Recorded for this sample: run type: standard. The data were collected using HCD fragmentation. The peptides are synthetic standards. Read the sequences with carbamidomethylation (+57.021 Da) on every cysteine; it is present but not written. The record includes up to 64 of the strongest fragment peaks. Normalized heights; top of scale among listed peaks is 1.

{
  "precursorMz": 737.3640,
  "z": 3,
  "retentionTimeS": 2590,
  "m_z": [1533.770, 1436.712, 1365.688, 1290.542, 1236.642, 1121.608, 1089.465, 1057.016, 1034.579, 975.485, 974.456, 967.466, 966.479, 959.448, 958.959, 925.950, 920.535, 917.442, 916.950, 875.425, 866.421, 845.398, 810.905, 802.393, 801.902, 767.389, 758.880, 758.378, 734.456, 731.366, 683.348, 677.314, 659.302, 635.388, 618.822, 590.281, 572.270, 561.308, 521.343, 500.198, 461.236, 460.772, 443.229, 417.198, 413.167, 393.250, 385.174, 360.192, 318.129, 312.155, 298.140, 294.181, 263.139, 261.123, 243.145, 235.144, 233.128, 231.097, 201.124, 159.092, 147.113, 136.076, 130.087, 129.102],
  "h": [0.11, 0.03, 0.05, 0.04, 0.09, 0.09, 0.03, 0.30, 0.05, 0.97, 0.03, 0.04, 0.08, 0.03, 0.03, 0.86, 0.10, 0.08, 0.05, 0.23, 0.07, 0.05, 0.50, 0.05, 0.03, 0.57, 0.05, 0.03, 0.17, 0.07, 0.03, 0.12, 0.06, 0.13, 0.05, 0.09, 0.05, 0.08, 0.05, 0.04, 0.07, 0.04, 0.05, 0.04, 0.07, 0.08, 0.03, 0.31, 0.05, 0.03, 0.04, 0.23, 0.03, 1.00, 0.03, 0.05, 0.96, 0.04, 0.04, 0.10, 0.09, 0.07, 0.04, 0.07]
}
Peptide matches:
1. PYVTESPAEDSNWVNKVFK | confident, 99%
Mods: none; Elemental formula: C101H148N24O32; Theoretical neutral mass: 2209.0691 Da; Precursor error: +0.5 ppm; Intensity explained: 99%; Bonds covered: 18 of 18; Observed mass: 2209.070 Da; Order not fixed by the main ion series: none
Peak labels: 129.102: y1-H2O; 130.087: y1-NH3; 136.076: Imm-Y; 147.113: y1; 159.092: Imm-W; 201.124: internal VT; 231.097: internal TE; 233.128: a2; 235.144: internal YV-CO; 243.145: internal NK; 261.123: b2; 263.139: internal YV; 294.181: y2; 298.140: internal PAE; 318.129: internal TES; 360.192: b3; 385.174: internal ESPA; 393.250: y3; 413.167: internal PAED; 417.198: internal VTES; 443.229: b4-H2O; 460.772: y7²⁺; 461.236: b4; 500.198: internal PAEDS; 521.343: y4; 561.308: y9²⁺; 572.270: b5-H2O; 590.281: b5; 618.822: y10²⁺; 635.388: y5; 659.302: b6-H2O; 677.314: b6; 683.348: y11²⁺; 731.366: parent-H2O³⁺; 734.456: y6; 758.378: y13-H2O²⁺; 758.880: y13-NH3²⁺; 767.389: y13²⁺; 801.902: y14-H2O²⁺; 802.393: y14-NH3²⁺; 810.905: y14²⁺; 845.398: b8; 866.421: y15-H2O²⁺; 875.425: y15²⁺; 916.950: y16-H2O²⁺; 917.442: y16-NH3²⁺; 920.535: y7; 925.950: y16²⁺; 958.959: b17²⁺; 966.479: y17-H2O²⁺; 975.485: y17²⁺; 1034.579: y8; 1057.016: y18²⁺; 1089.465: b10; 1121.608: y9; 1236.642: y10; 1290.542: b12; 1365.688: y11; 1436.712: y12; 1533.770: y13